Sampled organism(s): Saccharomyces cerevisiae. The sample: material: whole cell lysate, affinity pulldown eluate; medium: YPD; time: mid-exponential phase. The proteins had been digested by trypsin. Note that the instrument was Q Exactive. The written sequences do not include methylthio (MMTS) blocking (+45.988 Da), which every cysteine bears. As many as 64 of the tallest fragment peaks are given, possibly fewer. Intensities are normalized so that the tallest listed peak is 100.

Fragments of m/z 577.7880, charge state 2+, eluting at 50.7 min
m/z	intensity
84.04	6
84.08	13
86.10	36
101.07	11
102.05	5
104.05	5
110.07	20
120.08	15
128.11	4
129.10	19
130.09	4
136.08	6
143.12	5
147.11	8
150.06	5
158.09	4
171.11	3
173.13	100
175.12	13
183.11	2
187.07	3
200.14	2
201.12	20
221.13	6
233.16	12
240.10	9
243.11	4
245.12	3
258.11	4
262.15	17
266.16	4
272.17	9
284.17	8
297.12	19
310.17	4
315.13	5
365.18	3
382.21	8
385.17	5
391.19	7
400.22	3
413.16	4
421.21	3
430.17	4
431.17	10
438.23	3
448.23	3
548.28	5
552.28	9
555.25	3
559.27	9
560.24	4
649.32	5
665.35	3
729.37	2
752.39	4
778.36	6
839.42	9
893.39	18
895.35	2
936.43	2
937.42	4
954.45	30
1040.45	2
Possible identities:
1. TVDSSINQYK, probability 99%
Modifications: none | Molecular formula: C49H79N13O19 | Precursor mass error: -0.1 ppm | Matched intensity: 53% | Protein: Protein PAL1 (PAL1, Q05518) | Observed mass: 1153.561 Da
Fragment assignments: 84.04: immonium Q-NH3, 84.08: immonium K-NH3, 86.10: immonium L/I, 101.07: immonium Q, 129.10: y1-H2O, 130.09: y1-NH3, 136.08: immonium Y, 147.11: y1, 173.13: a2, 183.11: b2-H2O, 201.12: b2, 243.11: internal-NQ, 310.17: y2, 385.17: b4-H2O, 421.21: y3-NH3, 438.23: y3, 552.28: y4, 665.35: y5, 752.39: y6, 839.42: y7, 936.43: y8-H2O, 937.42: y8-NH3, 954.45: y8